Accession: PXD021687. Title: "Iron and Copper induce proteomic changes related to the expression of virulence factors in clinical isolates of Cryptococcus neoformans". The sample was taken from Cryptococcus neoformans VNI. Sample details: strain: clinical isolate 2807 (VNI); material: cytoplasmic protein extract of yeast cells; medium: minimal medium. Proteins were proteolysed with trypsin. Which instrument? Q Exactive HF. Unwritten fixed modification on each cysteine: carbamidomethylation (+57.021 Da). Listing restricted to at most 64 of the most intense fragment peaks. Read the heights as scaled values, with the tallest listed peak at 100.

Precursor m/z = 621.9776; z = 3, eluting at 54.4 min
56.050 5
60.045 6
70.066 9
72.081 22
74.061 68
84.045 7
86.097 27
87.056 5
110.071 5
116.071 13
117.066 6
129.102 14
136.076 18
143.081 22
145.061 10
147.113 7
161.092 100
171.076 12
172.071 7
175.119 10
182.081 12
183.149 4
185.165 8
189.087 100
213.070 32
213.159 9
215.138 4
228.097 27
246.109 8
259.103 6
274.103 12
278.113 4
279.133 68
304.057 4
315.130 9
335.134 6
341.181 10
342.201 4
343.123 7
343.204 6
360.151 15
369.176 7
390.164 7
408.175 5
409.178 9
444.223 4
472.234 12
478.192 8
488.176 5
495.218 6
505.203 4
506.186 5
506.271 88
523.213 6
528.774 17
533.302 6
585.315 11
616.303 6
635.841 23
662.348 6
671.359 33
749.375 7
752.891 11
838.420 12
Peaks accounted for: 175.119: y(1); 533.302: y(5); 662.348: y(6); 749.375: y(7); 472.234: y(9)++; 528.774: y(10)++; 585.315: y(11)++; 635.841: y(12)++; 671.359: y(13)++; 752.891: y(14)++; 838.420: y(16)++; 189.087: b(2); 246.109: b(3); 360.151: b(4); 523.213: b(5); 171.076: b(2)-H2O; 228.097: b(3)-H2O; 343.123: b(4)-NH3; 505.203: b(5)-H2O; 506.186: b(5)-NH3; 74.061: a(1); 161.092: a(2); 495.218: a(5); 616.303: precursor-NH3+++; 117.066: internal SG-CO; 145.061: internal SG; 172.071: internal GN; 215.138: internal TI; 259.103: internal SGN; 278.113: internal NY; 335.134: internal GNY; 60.045: immonium S; 72.081: immonium V; 84.045: immonium E-H2O; 86.097: immonium L/I; 87.056: immonium N; 110.071: immonium H; 136.076: immonium Y
Best match: TSGNYATIIGHSETGVTR
How sure: high, 99%
Modified residues: none; Elemental formula: C78H126N24O29; Mass error: -0.7 ppm; Explained intensity: 63%; Bonds covered: 12 of 17; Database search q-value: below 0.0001; Protein: Large subunit ribosomal protein L8 (CNAG_05232, J9VJ71); Location: 128-145; Taxon: Cryptococcus neoformans; Observed mass: 1862.911 Da; Order taken from the database: T1-S2, G10-H11, T14-T17